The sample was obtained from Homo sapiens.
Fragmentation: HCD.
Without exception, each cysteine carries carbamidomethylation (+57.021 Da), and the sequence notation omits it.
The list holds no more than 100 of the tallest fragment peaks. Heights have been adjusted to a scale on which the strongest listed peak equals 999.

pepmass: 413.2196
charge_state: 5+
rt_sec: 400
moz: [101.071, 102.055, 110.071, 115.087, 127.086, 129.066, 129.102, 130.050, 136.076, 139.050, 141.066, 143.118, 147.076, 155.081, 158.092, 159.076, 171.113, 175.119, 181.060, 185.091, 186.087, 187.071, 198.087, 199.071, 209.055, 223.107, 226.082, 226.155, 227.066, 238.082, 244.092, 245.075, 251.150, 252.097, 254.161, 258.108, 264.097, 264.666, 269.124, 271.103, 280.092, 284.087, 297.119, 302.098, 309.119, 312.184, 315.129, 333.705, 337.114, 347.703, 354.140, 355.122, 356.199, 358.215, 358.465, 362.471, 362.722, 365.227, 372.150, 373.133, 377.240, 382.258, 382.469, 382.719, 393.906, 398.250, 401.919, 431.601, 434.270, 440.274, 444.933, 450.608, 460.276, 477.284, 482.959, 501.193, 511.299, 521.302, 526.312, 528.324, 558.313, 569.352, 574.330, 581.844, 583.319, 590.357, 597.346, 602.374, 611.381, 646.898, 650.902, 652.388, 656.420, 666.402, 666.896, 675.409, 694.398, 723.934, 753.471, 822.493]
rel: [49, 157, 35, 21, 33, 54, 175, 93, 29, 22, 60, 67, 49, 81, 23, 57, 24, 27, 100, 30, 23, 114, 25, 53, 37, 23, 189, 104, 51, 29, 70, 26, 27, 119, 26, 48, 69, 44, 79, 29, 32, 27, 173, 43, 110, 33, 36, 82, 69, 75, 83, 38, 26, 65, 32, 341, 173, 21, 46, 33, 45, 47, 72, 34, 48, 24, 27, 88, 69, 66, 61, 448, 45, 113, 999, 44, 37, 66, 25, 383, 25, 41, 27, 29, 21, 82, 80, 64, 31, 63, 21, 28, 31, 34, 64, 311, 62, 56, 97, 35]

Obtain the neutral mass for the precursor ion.
2061.062 Da, i.e. (m/z − 1.00728) × 5.

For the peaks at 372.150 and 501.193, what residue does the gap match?
A gap of 129.043 fits glutamate (E), residue mass 129.043.

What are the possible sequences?
ENAGEDPGLARQAPKPRKQ (99%)

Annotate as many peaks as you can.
{"147.076": "y1", "528.324": "y4", "264.666": "y4 2+", "656.420": "y5", "753.471": "y6", "377.240": "y6 2+", "590.357": "y10 2+", "393.906": "y10 3+", "646.898": "y11 2+", "431.601": "y11 3+", "675.409": "y12 2+", "450.608": "y12 3+", "723.934": "y13 2+", "482.959": "y13 3+", "521.302": "y14 3+", "583.319": "y16 3+", "244.092": "b2", "315.129": "b3", "372.150": "b4", "501.193": "b5", "129.066": "y1-H2O", "130.050": "y1-NH3", "511.299": "y4-NH3", "581.844": "y10-NH3 2+", "666.896": "y12-NH3 2+", "226.082": "b2-H2O", "227.066": "b2-NH3", "297.119": "b3-H2O", "354.140": "b4-H2O", "355.122": "b4-NH3", "102.055": "a1", "127.086": "internal PG-CO", "143.118": "internal GL-CO", "155.081": "internal PG", "158.092": "internal NA-CO", "159.076": "internal GE-CO", "171.113": "internal GL", "186.087": "internal NA", "187.071": "internal GE", "226.155": "internal PK", "245.075": "internal ED", "254.161": "internal PR", "258.108": "internal AGE", "284.087": "internal GED-H2O", "302.098": "internal GED", "373.133": "internal AGED", "382.258": "internal KPR", "398.250": "internal GLAR", "101.071": "imm Q"}

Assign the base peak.
At m/z 482.959: y13 3+, corresponding to the last 13 residues (PGLARQAPKPRKQ), charge 3+.

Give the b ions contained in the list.
b2, b3, b4 and b5.